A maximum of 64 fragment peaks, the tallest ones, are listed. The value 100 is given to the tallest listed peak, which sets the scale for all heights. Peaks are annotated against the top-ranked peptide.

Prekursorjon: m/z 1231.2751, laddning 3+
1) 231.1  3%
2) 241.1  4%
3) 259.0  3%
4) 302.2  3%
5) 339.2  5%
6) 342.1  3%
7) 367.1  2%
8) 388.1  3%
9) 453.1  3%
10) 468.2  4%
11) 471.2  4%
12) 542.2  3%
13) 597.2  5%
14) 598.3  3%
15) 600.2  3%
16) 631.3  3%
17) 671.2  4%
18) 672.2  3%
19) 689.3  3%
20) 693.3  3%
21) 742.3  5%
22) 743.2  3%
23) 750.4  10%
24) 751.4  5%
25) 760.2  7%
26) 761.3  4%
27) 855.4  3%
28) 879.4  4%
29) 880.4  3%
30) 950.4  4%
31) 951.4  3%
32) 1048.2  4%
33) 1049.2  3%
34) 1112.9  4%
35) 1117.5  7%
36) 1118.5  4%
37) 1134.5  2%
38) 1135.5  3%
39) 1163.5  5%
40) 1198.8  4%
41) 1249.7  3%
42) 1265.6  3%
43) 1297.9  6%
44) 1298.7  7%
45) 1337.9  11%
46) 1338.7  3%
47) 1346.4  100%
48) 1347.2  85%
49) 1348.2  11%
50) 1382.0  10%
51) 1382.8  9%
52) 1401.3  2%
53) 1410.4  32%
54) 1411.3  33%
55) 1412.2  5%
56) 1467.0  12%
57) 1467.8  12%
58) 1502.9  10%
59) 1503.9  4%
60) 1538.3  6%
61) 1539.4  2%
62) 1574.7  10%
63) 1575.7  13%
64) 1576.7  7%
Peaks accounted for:
m/z 1346.4: y27(2+)
m/z 1410.4: y29(2+)
m/z 1467.0: y30(2+)
m/z 1382.0: y28(2+)
m/z 1574.7: y16
m/z 750.4: y8
m/z 760.2: b7
m/z 1117.5: y12-17
m/z 1297.9: y26(2+)
m/z 339.2: y3
m/z 751.4: y8 13C
m/z 761.3: b7 13C
m/z 1048.2: y21(2+)
m/z 950.4: y10
m/z 671.2: b6-18
m/z 471.2: b4-18
m/z 1118.5: y12-17 13C
m/z 879.4: y9
m/z 468.2: y4
m/z 241.1: b2-18
m/z 1198.8: y24(2+)
m/z 1265.6: y13
m/z 689.3: b6
m/z 388.1: b3
m/z 600.2: b5-18
m/z 259.0: b2
m/z 855.4: b8-18
m/z 693.3: y7
m/z 231.1: a2
m/z 951.4: y10 13C
m/z 1134.5: y12
Top hit: EEETEAAIGAPPTATEGPETK(+8.01)PVLMALAEGPGAEGPR(+10.01)
Estimated confidence: near certain
Mods: a heavy SILAC label on K21 and a heavy SILAC label on R37 | Formula: C145[13C]12H253N35[15N]6O58S | Intensity explained: 50% | Cleavages seen: 19 of 36 | Protein match: Transcription intermediary factor 1-beta (TRIM28, Q13263) | Location: 555-591 | Taxon: Homo sapiens | Stretches of unproven order: T4-A6, P12-T13, A14-E16, G17-K21, P22-L24, A26-L27, P31-A33, G35-R37

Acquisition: In terms of species, the sample is from Homo sapiens. Instrument of acquisition: Orbitrap Fusion. Expect fragment mass errors of up to 0.5 m/z.